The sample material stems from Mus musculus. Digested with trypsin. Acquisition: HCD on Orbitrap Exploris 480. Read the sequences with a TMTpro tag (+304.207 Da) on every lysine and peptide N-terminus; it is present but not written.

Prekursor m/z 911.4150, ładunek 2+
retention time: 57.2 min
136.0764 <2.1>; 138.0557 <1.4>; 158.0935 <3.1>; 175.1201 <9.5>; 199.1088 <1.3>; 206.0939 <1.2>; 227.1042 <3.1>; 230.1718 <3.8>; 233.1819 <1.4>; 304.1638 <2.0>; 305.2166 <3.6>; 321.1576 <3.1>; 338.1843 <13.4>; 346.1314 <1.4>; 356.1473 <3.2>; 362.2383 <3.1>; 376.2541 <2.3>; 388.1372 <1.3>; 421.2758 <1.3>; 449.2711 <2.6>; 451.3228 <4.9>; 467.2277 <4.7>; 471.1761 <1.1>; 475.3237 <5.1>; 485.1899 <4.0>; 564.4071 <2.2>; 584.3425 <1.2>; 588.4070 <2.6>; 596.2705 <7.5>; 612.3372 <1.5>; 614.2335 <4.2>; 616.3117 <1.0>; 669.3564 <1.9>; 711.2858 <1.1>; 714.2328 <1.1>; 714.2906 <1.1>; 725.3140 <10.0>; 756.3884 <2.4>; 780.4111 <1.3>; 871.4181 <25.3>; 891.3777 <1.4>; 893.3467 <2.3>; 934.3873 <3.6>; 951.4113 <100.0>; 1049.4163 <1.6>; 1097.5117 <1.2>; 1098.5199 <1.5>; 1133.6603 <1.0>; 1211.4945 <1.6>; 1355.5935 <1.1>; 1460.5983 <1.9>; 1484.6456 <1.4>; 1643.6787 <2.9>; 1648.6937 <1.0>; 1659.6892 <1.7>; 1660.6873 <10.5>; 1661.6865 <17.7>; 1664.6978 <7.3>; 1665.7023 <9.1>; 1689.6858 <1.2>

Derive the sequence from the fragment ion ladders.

The precursor, m/z 911.4150 with charge state 2+, has neutral mass 1820.815 Da.

Start at 19.018 (water plus a proton) and follow the y series from the C-terminus:
y1 175.1201: +156.1023 = R
y2 338.1843: +163.0642 = Y
y3 467.2277: +129.0434 = E
y4 596.2705: +129.0428 = E
y5 725.3140: +129.0435 = E
y7 951.4113: +226.0973 = a gap that fits E + P (order open)
y ion 1460.5983: +509.1870 = a gap of unknown composition
From the end of the y ladder to the whole peptide (MH+): 361.22 = G with the terminal +304.21

b series, read from the N-terminus, beginning at a proton (1.007):
b1 362.2383: +361.2310 = G with the terminal +304.21
b2 449.2711: +87.0328 = S
b3 612.3372: +163.0661 = Y
b4 669.3564: +57.0192 = G
b5 756.3884: +87.0320 = S
b6 871.4181: +115.0297 = D
b8 1097.5117: +226.0936 = a gap that fits E + P (order open)
b10 1355.5935: +258.0818 = maybe E + E
b11 1484.6456: +129.0521 = E
Taking water and the last b ion from MH+ leaves 319.17 = a gap that fits R + Y (order open)

Putting the steps together: GSYGSD{226.0936}EEEYR. This is not a full sequence.

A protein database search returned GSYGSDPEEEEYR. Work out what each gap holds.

PE accounts for the 226.0936 gap (calc. 226.095).
Its calculated mass is 1820.803 Da, and the precursor gives 1820.815.

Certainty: 99%
Fragment ions: 136.08 (imm. Y) | 158.09 (y1-NH3) | 175.12 (y1) | 199.11 (internal-PE-CO) | 227.10 (internal-PE) | 305.22 (tag ion) | 321.16 (y2-NH3) | 338.18 (y2) | 356.15 (internal-PEE) | 362.24 (b1) | 388.14 (internal-EEE) | 421.28 (a2) | 449.27 (b2) | 467.23 (y3) | 471.18 (internal-DPEE) | 485.19 (internal-PEEE) | 584.34 (a3) | 596.27 (y4) | 612.34 (b3) | 614.23 (internal-PEEEE) | 669.36 (b4) | 725.31 (y5) | 756.39 (b5) | 871.42 (b6) | 934.39 (y7-NH3) | 951.41 (y7) | 1049.42 (y8-NH3) | 1097.51 (b8) | 1098.52 (b8 M+1) | 1355.59 (b10) | 1460.60 (y12) | 1484.65 (b11)